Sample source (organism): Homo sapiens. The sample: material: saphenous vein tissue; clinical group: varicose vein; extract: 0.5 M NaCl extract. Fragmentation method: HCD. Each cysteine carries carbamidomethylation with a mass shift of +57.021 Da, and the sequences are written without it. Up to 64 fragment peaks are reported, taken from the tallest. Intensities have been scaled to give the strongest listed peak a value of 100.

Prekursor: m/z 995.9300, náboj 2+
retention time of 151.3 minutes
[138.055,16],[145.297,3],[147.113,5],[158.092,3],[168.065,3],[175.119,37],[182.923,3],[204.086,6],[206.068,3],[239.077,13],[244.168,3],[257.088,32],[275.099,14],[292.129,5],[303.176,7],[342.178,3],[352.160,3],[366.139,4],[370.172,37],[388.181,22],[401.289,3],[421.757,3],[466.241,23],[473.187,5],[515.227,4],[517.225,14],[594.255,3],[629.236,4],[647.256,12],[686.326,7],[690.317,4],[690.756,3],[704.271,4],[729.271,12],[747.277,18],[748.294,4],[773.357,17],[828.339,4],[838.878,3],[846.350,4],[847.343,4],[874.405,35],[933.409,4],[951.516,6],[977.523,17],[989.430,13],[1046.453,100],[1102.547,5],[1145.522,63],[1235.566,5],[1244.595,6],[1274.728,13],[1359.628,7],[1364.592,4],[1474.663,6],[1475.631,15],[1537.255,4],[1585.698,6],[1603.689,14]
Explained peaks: 175.119: y1 | 303.176: y2 | 466.241: y3 | 686.326: y5 | 773.357: y6 | 874.405: y7 | 989.430: y8 | 1046.453: y9 | 1145.522: y10 | 1244.595: y11 | 1359.628: y12 | 1603.689: y14 | 275.099: b3 | 388.181: b4 | 517.225: b5 | 747.277: b7 | 846.350: b8 | 158.092: y1-NH3 | 257.088: b3-H2O | 370.172: b4-H2O | 729.271: b7-H2O | 828.339: b8-H2O | 292.129: YQ internal | 473.187: LEDD internal
Proposed peptides: {"[Carbamyl]-GSSLEDDVVGDTSGYYQR": "99%"}
Formula: C82H123N23O35; Precursor mass error: -4.9 ppm; Protein: Annexin A5 (ANXA5, P08758); Protein positions: 134-151; Protein's organism: Homo sapiens; Neutral mass: 1989.845 Da